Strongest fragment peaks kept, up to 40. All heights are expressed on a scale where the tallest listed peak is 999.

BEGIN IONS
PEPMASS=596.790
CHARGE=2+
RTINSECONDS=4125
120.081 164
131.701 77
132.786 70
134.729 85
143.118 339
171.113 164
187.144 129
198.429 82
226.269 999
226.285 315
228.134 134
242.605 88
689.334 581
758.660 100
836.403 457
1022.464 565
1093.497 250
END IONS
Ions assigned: 689.33 is y6+ | 836.40 is y7+ +F | 1022.46 is y9+ +GE | 1093.50 is y10+ +A | 171.11 is b2+ +VA | 228.13 is b3+ +G | 143.12 is a2+ | 120.08 is immonium F
Sequences that fit:
#1 VAGEFGAEWAR, 99%
Mods: none | Elemental formula: C54H77N15O16 | Theoretical neutral mass: 1191.5673 Da | Matched intensity: 58% | Cleavages seen: 5 of 10 | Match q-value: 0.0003 | Taxon: Chlamydomonas reinhardtii | Measured neutral mass: 1191.565 Da | Residues whose order the peaks leave open: G6-R11

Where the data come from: Organisms in this study: Synechocystis sp. PCC 6803 and Chlamydomonas reinhardtii. Sample conditions: extract: co-immunoprecipitation eluate, in-gel trypsin digest. The digestion used trypsin. MS/MS fragmentation: HCD.